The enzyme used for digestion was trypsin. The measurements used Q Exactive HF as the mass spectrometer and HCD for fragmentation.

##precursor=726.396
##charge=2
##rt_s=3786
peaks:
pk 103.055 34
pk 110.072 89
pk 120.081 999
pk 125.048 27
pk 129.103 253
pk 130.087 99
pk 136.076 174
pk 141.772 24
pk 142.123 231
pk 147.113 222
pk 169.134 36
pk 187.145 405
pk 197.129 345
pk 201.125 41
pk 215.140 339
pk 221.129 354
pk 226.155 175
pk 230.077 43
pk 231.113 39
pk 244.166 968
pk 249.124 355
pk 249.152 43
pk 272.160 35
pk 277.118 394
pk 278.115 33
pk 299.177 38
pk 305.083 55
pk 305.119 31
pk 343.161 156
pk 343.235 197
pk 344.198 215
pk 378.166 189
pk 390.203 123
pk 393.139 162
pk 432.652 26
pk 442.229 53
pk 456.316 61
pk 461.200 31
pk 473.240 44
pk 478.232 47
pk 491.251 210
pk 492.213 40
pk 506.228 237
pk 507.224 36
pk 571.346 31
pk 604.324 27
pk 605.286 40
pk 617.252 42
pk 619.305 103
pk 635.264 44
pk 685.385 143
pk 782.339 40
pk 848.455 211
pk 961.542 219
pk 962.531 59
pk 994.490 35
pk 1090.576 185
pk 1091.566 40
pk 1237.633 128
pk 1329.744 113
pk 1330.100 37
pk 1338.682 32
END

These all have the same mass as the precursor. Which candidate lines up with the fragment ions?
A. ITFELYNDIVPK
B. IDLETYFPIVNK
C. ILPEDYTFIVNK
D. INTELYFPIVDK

A, ITFELYNDIVPK.

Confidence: 99%
Peak labels:
imm(F)	120.081
y2	244.166
a2	187.145
FE internal	277.118
TF internal	249.124
TF-CO internal	221.129
b2-H2O	197.129
b2	215.140
y1-H2O	129.103
LYND internal	506.228
y1	147.113
y8	961.542
b3-H2O	344.198
y7	848.455
b4	491.251
y3	343.235
TFE internal	378.166
y9	1090.576
y2-H2O	226.155
imm(Y)	136.076
YND internal	393.139
NDI internal	343.161
y6	685.385
y10	1237.633
FEL internal	390.203
y1-NH3	130.087
y4	456.316
NDIV internal	442.229
b4-H2O	473.240
ND internal	230.077
TF-H2O internal	231.113
YN internal	278.115
y11	1338.682
y5	571.346
b5	604.324